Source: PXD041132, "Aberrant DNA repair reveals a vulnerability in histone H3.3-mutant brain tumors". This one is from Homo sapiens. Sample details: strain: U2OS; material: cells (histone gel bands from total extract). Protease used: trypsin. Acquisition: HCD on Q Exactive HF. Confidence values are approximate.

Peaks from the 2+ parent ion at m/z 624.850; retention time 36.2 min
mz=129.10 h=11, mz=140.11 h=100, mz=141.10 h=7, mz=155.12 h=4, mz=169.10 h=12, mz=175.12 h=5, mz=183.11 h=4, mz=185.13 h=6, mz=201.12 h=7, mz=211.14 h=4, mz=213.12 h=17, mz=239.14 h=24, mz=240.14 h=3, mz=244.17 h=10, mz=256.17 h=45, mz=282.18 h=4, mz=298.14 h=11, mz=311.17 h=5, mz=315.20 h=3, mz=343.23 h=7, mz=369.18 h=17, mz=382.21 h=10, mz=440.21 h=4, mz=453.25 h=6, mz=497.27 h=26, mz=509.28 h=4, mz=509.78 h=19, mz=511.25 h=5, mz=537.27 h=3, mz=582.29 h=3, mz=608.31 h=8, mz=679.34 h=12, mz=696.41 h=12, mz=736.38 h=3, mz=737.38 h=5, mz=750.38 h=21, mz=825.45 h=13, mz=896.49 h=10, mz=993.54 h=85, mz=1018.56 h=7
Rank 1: AK[+56.0262]PAEAPAAAAPK
Reliability: good, 90%
Theoretical neutral mass: 1247.6874 Da
Bond coverage: 6 of 12
Organism: Homo sapiens
Neutral mass: 1247.685 Da
Order not fixed by the main ion series: A1-K2, A6-A10, P12-K13
What each peak is: 129.10 = y1-H2O; 141.10 = internal PA-CO; 169.10 = internal PA; 239.14 = b2-NH3; 244.17 = y2; 256.17 = b2; 282.18 = internal K[+56.0262]P; 298.14 = internal PAE; 311.17 = internal APAA; 315.20 = y3; 369.18 = internal PAEA; 382.21 = internal PAAAA; 497.27 = y11++; 537.27 = internal PAEAPA; 696.41 = y8; 825.45 = y9; 896.49 = y10; 993.54 = y11